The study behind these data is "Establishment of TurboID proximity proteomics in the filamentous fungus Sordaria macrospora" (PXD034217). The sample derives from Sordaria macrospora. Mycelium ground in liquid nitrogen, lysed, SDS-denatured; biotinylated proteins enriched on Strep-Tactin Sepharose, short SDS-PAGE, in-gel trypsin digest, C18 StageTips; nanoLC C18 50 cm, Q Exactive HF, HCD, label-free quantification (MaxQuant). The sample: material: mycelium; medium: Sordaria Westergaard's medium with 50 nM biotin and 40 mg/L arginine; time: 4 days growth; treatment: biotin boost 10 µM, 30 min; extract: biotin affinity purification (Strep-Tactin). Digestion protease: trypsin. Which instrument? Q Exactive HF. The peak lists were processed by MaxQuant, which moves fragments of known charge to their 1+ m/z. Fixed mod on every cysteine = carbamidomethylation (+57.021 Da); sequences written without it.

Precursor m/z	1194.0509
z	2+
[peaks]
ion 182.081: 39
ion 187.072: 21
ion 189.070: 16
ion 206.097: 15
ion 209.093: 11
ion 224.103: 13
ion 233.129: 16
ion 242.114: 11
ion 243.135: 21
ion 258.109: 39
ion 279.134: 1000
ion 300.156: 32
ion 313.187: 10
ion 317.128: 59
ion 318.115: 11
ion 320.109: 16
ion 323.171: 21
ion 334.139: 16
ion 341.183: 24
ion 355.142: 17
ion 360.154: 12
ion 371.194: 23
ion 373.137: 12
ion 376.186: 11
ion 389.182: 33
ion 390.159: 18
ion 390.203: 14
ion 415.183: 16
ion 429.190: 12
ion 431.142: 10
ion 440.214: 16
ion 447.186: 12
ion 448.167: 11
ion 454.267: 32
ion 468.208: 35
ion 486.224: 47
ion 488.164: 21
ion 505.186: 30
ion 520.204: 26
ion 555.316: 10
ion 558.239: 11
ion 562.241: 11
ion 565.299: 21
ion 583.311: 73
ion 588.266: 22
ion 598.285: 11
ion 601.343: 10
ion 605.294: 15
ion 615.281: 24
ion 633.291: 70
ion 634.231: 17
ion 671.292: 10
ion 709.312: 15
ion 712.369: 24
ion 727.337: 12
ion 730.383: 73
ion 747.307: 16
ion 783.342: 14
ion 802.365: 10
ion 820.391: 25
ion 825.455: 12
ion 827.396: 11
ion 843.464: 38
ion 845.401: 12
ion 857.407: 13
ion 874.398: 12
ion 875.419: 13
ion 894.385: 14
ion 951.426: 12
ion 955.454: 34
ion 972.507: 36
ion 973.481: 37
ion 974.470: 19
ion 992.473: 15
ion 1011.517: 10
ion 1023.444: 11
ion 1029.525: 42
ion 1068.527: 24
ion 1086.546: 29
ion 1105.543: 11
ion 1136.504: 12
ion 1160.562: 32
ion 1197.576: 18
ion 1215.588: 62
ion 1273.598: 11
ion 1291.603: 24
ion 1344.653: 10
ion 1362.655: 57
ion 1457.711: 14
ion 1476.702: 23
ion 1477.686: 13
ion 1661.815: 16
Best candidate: AGELDFPGSVLEFLEGMMGQPY [high, 99%]
Elemental formula: C108H159N23O34S2
Theoretical neutral mass: 2386.0861 Da
Mass error: +0.5 ppm
Intensity explained: 67%
Backbone bonds with an ion: 11 of 21
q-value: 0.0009
Taxon: Sordaria macrospora
Neutral mass: 2386.087 Da
Peptide ends: one end was not made by the enzyme
What each peak is: 182.081 y1, 187.072 internal GE, 189.070 internal GM, 224.103 internal PGS-H2O, 242.114 internal PGS, 243.135 internal EL, 258.109 b3, 279.134 y2, 300.156 internal GEL, 317.128 internal MGQ, 318.115 internal EGM, 320.109 internal GMM, 341.183 internal PGSV, 360.154 internal DFP, 371.194 b4, 376.186 internal LDF, 389.182 y3-H2O, 390.203 internal LEF, 415.183 internal GELD, 447.186 y4-NH3, 448.167 internal MMGQ, 454.267 internal PGSVL, 468.208 b5-H2O, 486.224 b5, 583.311 internal PGSVLE, 605.294 a6, 615.281 b6-H2O, 633.291 b6, 874.398 b9, 955.454 b10-H2O, 1068.527 b11-H2O, 1086.546 b11, 1197.576 b12-H2O, 1215.588 b12, 1344.653 b13-H2O, 1362.655 b13, 1661.815 b16